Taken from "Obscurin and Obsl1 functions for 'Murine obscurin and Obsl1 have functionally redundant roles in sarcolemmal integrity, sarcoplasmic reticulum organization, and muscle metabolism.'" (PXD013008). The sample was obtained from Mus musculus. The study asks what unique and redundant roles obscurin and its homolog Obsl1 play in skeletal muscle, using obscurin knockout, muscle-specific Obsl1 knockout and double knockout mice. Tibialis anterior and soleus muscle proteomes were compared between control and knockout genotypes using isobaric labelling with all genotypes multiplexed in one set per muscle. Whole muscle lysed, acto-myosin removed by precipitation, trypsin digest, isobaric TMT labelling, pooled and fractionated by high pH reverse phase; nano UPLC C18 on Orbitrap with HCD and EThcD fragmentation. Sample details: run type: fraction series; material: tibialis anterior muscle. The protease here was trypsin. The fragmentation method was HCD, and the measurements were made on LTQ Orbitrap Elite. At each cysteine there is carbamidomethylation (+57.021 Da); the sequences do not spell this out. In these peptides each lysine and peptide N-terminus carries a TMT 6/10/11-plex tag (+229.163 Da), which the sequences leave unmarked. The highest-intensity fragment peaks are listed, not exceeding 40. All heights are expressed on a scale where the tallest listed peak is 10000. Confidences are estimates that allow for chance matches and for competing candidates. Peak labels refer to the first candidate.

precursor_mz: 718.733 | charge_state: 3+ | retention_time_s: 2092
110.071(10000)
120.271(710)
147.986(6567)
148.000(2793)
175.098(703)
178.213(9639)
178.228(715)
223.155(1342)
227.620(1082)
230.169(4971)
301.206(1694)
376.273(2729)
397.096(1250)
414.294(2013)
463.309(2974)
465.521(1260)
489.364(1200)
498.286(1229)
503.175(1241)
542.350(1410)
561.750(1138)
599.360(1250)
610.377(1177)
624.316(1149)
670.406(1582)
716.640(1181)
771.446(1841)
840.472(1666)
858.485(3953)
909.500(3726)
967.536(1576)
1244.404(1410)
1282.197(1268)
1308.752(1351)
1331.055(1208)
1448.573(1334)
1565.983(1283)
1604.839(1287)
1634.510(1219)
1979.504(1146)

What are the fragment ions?
y1 +K at 376.27, y2 +S at 463.31, y3 +F at 610.38, y6 +GQN at 909.50, b1 +A at 301.21, b2 +I at 414.29, b3 +Q at 542.35, b4 +G at 599.36, b5 +A at 670.41, b6 +T at 771.45, b7 +S at 858.49, b8^2 +H at 498.29, y2-18^2 at 223.16, b7-18 at 840.47, immonium H at 110.07, tag ion at 230.17

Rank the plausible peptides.
AIQGATSHHLGQNFSK
Estimated probability: 99%
Also possible: none